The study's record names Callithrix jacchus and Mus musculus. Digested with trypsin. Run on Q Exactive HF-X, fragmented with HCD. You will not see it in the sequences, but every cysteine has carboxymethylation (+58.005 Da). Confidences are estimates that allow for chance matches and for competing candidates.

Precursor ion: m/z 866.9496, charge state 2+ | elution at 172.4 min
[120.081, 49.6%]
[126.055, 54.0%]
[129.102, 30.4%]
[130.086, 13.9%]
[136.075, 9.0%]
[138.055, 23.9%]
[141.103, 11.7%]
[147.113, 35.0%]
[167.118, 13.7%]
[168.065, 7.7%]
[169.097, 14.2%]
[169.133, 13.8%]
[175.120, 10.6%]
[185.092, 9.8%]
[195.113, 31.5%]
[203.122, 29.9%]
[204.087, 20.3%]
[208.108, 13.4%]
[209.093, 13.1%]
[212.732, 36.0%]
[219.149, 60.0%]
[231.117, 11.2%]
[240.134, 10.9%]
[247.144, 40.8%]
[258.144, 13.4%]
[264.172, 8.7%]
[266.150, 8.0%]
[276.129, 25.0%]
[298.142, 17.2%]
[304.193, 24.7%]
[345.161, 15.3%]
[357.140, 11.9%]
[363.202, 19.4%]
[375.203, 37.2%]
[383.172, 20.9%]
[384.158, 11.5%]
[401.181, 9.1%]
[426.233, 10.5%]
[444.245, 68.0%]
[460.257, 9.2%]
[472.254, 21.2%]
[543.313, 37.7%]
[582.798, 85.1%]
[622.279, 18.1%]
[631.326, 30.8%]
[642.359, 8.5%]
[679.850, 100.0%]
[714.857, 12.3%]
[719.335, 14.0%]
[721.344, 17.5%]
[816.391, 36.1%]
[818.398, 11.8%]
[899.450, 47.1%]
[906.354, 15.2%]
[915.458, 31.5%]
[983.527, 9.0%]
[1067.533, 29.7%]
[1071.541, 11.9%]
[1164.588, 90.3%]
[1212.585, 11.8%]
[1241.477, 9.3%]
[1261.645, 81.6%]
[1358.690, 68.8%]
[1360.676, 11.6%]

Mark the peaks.
679.850,y14++
1164.588,y12
582.798,y12++
1261.645,y13
1358.690,y14
444.245,y4
219.149,a2
120.081,imm. F
899.450,y9
247.144,b2
543.313,y5
375.203,b3
147.113,y1
195.113,int. PP
631.326,y13++
129.102,y1-H2O
1067.533,y11
472.254,b4
363.202,int. PPPA
298.142,int. PAE
169.097,int. PA
130.086,y1-NH3
167.118,int. PP-CO
258.144,y2-H2O
357.140,int. PSGD
141.103,int. PA-CO
426.233,y4-H2O
185.092,int. PS
460.257,int. PPPPA
266.150,int. PPA

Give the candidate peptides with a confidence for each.
VFQPPPPAPSGDVPAEK
Estimated confidence: 0.99
Alternative assignments: n/a

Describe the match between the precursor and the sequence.
The error is +0.8 ppm, given a calculated m/z of 866.9489.

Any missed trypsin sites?
None present.